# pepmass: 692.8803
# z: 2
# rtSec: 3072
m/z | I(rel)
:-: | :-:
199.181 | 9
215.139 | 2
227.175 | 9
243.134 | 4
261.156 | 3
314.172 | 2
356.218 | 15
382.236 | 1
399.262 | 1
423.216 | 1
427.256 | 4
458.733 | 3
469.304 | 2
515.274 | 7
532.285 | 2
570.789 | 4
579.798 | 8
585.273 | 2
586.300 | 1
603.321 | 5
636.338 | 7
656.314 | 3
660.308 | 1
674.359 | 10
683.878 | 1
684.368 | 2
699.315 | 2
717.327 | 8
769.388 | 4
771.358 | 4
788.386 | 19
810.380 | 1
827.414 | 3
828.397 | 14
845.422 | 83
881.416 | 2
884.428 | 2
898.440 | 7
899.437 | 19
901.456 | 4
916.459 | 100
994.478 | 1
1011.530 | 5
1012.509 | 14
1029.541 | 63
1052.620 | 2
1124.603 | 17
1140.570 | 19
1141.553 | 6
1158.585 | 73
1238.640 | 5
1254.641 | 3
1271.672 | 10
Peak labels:
  261.156 y2 +NK
  532.285 y4 +RD
  603.321 y5 +A
  674.359 y6 +A
  845.422 y8 +GN
  423.216 y8^2
  916.459 y9 +A
  458.733 y9^2
  1029.541 y10 +L
  515.274 y10^2
  1158.585 y11 +E
  579.798 y11^2
  1271.672 y12 +L
  636.338 y12^2
  227.175 b2 +IL
  356.218 b3 +E
  469.304 b4 +L
  1124.603 b11
  1238.640 b12 +N
  586.300 y5-NH3
  827.414 y8-H2O
  828.397 y8-NH3
  898.440 y9-H2O
  899.437 y9-NH3
  1011.530 y10-H2O
  1012.509 y10-NH3
  1140.570 y11-H2O
  1141.553 y11-NH3
  570.789 y11-H2O^2
  1254.641 y12-NH3
  199.181 a2
  683.878 precursor-H2O^2
  684.368 precursor-NH3^2
  215.139 int LE-CO
  243.134 int LE
  314.172 int ELA
  427.256 int LELA
Peptide: ILELAGNAARDNK (very strong, 99%)
Monoisotopic mass: 1383.7470 Da
Mass error: -0.7 ppm
Intensity explained: 90%
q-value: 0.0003

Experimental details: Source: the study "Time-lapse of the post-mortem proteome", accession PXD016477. The sample comes from Mus musculus. Experimental condition: strain: CBB6F1; material: mandible (dentary); genotype: wild type; treatment: post-mortem at 21 °C; time: 24 h post-mortem. The proteins underwent trypsin digestion. The mass spectrometer used for acquisition was Q Exactive.